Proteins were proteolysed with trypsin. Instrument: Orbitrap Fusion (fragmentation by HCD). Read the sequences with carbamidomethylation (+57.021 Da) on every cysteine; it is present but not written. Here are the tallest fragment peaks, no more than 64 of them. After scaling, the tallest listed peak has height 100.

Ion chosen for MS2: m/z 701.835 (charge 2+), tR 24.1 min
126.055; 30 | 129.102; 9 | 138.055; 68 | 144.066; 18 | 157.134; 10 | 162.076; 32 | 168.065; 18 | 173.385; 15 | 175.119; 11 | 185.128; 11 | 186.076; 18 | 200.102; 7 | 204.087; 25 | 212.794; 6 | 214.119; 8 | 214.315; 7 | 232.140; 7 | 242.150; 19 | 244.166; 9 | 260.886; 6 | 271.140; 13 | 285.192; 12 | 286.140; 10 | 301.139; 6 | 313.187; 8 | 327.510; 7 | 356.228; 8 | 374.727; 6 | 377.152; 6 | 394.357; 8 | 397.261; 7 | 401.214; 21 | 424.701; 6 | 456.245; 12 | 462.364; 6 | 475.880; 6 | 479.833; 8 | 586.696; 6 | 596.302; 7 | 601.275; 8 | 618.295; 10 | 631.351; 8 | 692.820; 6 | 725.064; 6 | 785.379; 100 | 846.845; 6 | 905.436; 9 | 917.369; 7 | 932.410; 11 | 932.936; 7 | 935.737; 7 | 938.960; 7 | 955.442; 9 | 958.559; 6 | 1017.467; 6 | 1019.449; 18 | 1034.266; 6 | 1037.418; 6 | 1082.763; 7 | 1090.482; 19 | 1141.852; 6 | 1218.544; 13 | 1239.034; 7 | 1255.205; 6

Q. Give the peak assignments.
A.
| m/z | ion |
|---|---|
| 175.119 | y1 |
| 401.214 | y3 |
| 785.379 | y7 |
| 932.410 | y8 |
| 1019.449 | y9 |
| 1090.482 | y10 |
| 1218.544 | y12 |
| 185.128 | b2 |
| 242.150 | b3 |
| 313.187 | b4 |
| 618.295 | b7 |
| 955.442 | y9-CH4SO |
| 157.134 | a2 |
| 285.192 | a4 |
| 200.102 | internal AGA |
| 271.140 | internal AGAA |

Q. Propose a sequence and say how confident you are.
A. IAGAASM[Oxidation]PGTEPER, probability 99%

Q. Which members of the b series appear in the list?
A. b2, b3, b4 and b7.

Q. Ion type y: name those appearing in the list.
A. y1, y3, y7, y8, y9, y10 and y12.